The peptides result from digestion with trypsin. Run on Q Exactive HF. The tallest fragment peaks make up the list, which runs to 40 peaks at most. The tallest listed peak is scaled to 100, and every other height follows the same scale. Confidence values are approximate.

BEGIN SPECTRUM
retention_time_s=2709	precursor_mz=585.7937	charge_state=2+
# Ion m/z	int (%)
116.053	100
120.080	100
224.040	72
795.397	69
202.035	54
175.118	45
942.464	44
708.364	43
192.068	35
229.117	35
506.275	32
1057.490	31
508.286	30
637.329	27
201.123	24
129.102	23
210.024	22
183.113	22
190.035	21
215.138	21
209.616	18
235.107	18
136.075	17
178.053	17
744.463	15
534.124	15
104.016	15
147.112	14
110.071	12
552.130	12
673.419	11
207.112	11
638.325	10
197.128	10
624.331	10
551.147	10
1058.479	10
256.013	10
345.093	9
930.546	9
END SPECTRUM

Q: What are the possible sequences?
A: LDFSAESFVR, probability 99%

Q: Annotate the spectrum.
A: Imm-F 120.08, y7 795.40, y1 175.12, y8 942.46, y6 708.36, b2 229.12, y9 1057.49, y4 508.29, y5 637.33, a2 201.12, internal FS 235.11, internal FS-CO 207.11

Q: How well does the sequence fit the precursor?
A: Theoretical m/z 585.7931; mass error +1.0 ppm.

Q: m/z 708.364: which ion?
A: m/z 708.364 is identified as y6, representing the last 6 residues (AESFVR), charge 1+.

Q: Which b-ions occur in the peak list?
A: b2.